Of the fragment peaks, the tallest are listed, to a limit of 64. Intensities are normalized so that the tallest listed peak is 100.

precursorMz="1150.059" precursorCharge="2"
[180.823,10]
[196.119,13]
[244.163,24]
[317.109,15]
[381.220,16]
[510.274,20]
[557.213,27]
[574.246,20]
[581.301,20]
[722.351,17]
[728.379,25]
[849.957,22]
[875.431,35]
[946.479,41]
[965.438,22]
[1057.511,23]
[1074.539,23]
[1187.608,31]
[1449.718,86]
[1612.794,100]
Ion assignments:
m/z 244.163: y2 +PK
m/z 381.220: y3 +H
m/z 510.274: y4 +E
m/z 581.301: y5 +A
m/z 728.379: y6 +F
m/z 875.431: y7 +F
m/z 946.479: y8 +A
m/z 1074.539: y9 +Q
m/z 1187.608: y10 +L
m/z 1449.718: y12 +DF
m/z 1612.794: y13 +Y
m/z 574.246: b6
m/z 965.438: b9 +LYD
m/z 1057.511: y9-NH3
m/z 557.213: b6-NH3
m/z 317.109: int. SND
Putative peptide: TGVSNDLYDFLQAFFAEHPK
Chance of being right: 0.99
Formula: C107H151N25O32
Calculated monoisotopic mass: 2298.0957 Da
Share of listed intensity explained: 90%
Precursor neutral mass: 2298.103 Da
Cleavage: one end was not made by the enzyme

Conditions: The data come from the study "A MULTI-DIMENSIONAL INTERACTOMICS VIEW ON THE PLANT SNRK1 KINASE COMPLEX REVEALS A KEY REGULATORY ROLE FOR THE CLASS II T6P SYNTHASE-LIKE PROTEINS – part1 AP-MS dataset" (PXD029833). The sample derives from Arabidopsis thaliana. For digestion, trypsin was used.